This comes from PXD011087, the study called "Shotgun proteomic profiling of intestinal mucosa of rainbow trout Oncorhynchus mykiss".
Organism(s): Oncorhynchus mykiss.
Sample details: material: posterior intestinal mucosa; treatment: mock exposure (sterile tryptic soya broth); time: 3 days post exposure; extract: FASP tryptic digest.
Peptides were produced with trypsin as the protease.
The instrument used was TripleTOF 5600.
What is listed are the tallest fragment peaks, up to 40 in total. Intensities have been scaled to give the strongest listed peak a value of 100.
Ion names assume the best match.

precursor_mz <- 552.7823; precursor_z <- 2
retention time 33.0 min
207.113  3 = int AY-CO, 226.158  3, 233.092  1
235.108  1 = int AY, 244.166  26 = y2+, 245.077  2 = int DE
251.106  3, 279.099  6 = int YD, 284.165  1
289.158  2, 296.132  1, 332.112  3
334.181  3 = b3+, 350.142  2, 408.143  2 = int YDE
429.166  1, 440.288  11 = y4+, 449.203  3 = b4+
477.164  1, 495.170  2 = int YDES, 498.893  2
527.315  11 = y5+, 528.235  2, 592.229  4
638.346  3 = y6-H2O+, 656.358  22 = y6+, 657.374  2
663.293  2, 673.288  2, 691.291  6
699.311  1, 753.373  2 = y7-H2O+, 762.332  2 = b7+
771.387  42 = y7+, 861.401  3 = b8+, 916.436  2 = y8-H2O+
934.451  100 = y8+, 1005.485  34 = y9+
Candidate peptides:
* VAYDESPVPK [confident, 99%]
Mods: none | Theoretical neutral mass: 1103.5499 Da | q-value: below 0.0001 | Observed mass: 1103.550 Da | Order not shown by the fragments: P9-K10